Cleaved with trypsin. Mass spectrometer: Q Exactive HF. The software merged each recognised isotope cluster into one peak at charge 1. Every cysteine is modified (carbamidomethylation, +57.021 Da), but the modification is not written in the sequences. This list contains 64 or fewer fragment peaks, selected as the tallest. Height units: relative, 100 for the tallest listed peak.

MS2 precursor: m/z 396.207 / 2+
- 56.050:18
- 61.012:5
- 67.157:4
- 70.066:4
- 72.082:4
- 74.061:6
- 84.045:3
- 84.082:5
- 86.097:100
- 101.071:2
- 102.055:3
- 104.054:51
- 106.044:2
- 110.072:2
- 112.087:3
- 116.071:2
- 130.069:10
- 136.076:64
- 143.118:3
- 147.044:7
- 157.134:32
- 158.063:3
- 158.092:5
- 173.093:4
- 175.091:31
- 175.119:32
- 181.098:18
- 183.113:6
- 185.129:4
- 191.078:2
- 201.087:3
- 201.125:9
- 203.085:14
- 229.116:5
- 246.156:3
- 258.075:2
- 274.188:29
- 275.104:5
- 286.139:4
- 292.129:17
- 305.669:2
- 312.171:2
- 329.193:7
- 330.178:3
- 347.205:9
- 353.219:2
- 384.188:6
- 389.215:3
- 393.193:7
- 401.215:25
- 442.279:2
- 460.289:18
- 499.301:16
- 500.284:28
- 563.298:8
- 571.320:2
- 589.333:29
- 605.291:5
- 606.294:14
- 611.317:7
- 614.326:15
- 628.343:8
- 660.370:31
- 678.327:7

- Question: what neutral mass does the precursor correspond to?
  790.399 Da, i.e. (m/z − 1.00728) × 2.

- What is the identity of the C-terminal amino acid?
  Arginine (R).

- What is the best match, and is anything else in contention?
  MAELTAR, secure, 99%

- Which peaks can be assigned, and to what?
  86.097 immonium L/I | 104.054 immonium M | 175.119 y1+ | 660.370 y6+ | 175.091 a2+ | 589.333 y5+ | 460.289 y4+ | 203.085 b2+ | 347.205 y3+ | 329.193 y3-H2O+ | 74.061 immonium T | 158.092 y1-NH3+ | 173.093 int TA | 102.055 immonium E | 201.087 int AE | 112.087 immonium R-NH3 | 330.178 y3-NH3+ | 84.045 immonium E-H2O | 246.156 y2+ | 442.279 y4-H2O+ | 571.320 y5-H2O+

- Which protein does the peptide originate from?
  ATP-dependent Clp protease proteolytic subunit (clpP1, A0ABY3Z778), residues 150 to 156.